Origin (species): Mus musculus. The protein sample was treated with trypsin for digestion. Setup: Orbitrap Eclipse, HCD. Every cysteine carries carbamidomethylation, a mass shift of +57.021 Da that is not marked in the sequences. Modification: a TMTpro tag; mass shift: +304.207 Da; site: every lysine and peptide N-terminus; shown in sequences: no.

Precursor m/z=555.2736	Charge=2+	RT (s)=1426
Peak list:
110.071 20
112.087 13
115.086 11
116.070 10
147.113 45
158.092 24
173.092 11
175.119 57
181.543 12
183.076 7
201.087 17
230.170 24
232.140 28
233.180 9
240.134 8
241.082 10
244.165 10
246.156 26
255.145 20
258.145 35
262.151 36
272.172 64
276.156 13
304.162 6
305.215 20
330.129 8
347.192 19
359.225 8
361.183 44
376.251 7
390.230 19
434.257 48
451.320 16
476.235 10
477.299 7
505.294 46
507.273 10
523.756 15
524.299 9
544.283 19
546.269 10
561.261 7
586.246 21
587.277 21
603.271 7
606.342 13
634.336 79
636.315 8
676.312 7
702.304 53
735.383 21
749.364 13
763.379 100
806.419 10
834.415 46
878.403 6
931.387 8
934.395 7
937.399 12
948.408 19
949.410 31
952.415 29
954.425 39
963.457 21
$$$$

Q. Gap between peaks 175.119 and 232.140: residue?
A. Between the peaks lies a gap of 57.021, matching glycine (G), for which the residue mass is 57.021.

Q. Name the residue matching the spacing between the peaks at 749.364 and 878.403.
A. Gap: 129.039 | Match: glutamate (E) | Residue mass: 129.043

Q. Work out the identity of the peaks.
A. {"112.087": "Imm-R-17", "158.092": "y1-17", "175.119": "y1", "232.140": "y2", "305.215": "whole tag", "361.183": "y3", "376.251": "b1", "477.299": "a2", "505.294": "b2", "546.269": "prec-18^2", "606.342": "a3", "634.336": "b3", "749.364": "b4", "878.403": "b5"}

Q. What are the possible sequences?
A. AEEDEGR - 99%

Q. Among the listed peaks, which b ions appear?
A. b1, b2, b3, b4 and b5.

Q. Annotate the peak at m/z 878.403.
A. m/z 878.403 = b5; the first 5 residues (AEEDE), charge 1+.